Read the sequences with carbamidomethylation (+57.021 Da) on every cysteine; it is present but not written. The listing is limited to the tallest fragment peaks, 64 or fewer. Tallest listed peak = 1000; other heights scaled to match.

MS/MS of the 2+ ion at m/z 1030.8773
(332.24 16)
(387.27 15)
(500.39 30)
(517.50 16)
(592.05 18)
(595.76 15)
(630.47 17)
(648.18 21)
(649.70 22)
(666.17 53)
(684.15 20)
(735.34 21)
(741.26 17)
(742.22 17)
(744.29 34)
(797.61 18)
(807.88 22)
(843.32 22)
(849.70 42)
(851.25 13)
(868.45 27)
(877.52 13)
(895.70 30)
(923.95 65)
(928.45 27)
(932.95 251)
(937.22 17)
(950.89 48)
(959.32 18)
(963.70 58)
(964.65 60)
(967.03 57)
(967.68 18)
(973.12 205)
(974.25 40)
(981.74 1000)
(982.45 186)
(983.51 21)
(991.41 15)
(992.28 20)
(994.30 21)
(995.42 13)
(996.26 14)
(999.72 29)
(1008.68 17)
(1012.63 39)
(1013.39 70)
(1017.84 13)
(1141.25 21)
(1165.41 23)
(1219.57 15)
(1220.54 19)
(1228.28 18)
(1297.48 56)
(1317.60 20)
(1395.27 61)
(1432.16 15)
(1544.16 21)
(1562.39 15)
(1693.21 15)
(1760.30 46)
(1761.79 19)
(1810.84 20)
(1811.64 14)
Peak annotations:
ion	m/z
y5	500.39
y7 +DE	744.29
y10 +DS(ph)D	1141.25
y12 +S(ph)S	1395.27
b6	666.17
b15	1760.30
y9-H3PO4	928.45
y12-H3PO4	1297.48
b6-H2O	648.18
b7-H3PO4	735.34
b9-H3PO4	937.22
b13-NH3	1544.16
p-H3PO4²⁺	981.74
Putative IDs:
1. HIVSNDS(ph)SDS(ph)DDEAQGPK | 0.70
2. HIVSNDSS(ph)DS(ph)DDEAQGPK | 0.20
3. HIVSNDS(ph)S(ph)DSDDEAQGPK | 0.05
The fragments leave the site open.
Taxon: Mus musculus | Precursor neutral mass: 2059.740 Da

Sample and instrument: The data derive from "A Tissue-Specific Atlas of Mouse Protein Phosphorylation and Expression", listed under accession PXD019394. The sample comes from Mus musculus. Sample conditions: run type: fraction series; material: testis; extract: phosphopeptides, SCX-IMAC enrichment; fraction: 8. The proteins had been digested by trypsin. The mass spectrometer used was LTQ Orbitrap, with CID as the fragmentation method. The fragment scans are low resolution (about ±0.5 m/z).